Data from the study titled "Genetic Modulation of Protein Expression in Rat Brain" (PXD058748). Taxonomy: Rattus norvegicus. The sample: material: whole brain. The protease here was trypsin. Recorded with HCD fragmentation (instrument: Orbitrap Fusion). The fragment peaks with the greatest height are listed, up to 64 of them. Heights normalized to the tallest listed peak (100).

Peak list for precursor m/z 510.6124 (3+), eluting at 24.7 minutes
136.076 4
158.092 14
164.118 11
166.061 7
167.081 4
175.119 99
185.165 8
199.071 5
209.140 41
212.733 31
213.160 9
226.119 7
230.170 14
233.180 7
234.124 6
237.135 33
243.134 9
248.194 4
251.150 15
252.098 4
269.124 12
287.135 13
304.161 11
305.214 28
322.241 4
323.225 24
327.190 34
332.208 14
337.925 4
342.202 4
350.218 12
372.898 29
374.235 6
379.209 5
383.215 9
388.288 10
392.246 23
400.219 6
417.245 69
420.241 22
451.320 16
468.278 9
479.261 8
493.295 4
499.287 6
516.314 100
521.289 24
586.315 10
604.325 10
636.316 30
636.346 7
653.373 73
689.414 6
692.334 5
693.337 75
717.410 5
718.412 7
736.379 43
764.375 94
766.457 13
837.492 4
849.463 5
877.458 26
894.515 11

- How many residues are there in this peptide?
  Number of residues: 11.

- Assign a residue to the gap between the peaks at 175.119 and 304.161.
  Between the peaks lies a gap of 129.042, matching glutamate (E), for which the residue mass is 129.043.

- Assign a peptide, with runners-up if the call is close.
  [TMTpro]-SEDGAIHVIER - 0.99

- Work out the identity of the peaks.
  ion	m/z
y1-17	158.092
y1	175.119
internal VI-28	185.165
internal HV-28	209.140
internal VI	213.160
internal HV	237.135
internal IE	243.134
internal IH	251.150
y2-17	287.135
y2	304.161
intact tag	305.214
y5^2+	327.190
internal VIE	342.202
internal IHV	350.218
internal GAIH	379.209
b1	392.246
y3-17	400.219
y3	417.245
internal HVIE	479.261
a2	493.295
y4-17	499.287
y4	516.314
b2	521.289
b3	636.316
y5-17	636.346
y5	653.373
b4	693.337
a5	736.379
b5	764.375
y6	766.457
y7	837.492
a6	849.463
b6	877.458
y8	894.515

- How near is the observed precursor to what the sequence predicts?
  Since the calculated m/z is 510.6129, the error works out to -1.1 ppm.

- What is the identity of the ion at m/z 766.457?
  The peak at m/z 766.457 comes from y6, that is, the last 6 residues (IHVIER), charge 1+.